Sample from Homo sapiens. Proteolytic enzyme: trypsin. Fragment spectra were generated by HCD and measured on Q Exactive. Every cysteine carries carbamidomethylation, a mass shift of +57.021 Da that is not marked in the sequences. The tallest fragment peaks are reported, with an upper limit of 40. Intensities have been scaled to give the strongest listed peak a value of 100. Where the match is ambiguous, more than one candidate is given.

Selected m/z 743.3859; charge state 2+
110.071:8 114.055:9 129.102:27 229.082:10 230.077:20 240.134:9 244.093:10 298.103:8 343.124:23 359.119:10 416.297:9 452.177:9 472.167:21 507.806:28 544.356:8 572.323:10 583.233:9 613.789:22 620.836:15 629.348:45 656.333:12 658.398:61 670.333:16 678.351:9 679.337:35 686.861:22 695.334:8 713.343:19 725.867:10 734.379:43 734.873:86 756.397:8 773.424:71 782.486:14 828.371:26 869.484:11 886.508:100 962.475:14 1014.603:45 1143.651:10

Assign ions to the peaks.
ion	m/z
y3	416.297
y4	544.356
y5	658.398
y6	773.424
y7	886.508
y8	1014.603
y8(2+)	507.806
y9	1143.651
y9(2+)	572.323
y10(2+)	629.348
y11(2+)	686.861
b1	114.055
b2	229.082
b3	343.124
b4	472.167
b6	713.343
b7	828.371
b10(2+)	613.789
b11(2+)	670.333
y1-H2O	129.102
y6-NH3	756.397
y7-NH3	869.484
y10-NH3(2+)	620.836
y11-NH3(2+)	678.351
b5-NH3	583.233
b6-H2O	695.334
parent-H2O(2+)	734.379
parent-NH3(2+)	734.873
DN internal	230.077
NE internal	244.093
DNE internal	359.119

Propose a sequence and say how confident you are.
(ac)-ADNEKLDNQRLK
Confidence: 99%

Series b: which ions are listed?
b1, b2, b3, b4, b6, b7, b10 and b11.

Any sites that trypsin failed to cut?
2 in total, after K5 and R10.

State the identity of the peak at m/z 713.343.
At m/z 713.343: b6, corresponding to the first 6 residues (ADNEKL), charge 1+.